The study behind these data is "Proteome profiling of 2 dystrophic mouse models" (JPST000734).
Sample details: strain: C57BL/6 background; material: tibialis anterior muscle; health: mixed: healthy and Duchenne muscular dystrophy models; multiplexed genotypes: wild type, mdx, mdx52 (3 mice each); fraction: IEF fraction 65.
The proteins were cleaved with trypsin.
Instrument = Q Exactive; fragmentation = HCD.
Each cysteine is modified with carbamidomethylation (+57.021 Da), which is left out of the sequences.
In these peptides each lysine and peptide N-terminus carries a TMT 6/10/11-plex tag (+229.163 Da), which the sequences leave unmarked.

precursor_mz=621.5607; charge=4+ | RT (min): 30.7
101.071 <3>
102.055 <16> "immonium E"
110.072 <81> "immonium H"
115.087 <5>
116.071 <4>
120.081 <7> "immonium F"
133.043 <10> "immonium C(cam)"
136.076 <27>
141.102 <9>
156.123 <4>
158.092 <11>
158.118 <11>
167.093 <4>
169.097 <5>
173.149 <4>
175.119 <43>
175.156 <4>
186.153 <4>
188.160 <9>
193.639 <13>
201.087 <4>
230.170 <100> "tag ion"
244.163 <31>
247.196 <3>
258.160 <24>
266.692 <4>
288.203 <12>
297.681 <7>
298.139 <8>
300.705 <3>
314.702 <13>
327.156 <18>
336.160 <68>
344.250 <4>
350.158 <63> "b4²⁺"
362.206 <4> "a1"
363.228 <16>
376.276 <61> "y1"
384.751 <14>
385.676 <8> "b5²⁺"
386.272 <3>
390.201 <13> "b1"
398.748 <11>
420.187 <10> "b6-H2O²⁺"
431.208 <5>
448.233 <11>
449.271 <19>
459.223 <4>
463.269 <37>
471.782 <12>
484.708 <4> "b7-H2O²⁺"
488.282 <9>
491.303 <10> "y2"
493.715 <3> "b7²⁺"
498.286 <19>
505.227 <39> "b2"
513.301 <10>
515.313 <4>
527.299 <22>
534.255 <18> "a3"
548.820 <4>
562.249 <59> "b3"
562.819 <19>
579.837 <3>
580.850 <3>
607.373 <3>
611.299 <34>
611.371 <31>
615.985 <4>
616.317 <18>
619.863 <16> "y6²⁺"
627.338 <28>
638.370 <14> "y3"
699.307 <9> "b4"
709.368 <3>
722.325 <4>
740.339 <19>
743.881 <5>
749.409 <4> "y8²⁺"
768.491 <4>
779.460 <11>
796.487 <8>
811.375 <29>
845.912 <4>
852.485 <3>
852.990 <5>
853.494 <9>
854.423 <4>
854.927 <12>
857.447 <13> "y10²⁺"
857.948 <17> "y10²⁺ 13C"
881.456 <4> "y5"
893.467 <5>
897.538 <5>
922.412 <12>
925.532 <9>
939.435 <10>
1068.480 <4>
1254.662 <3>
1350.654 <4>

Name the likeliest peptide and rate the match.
{"CN(deam)GHASECVKNEFDK": "near certain"}

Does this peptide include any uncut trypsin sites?
1; cleavage was missed after K10.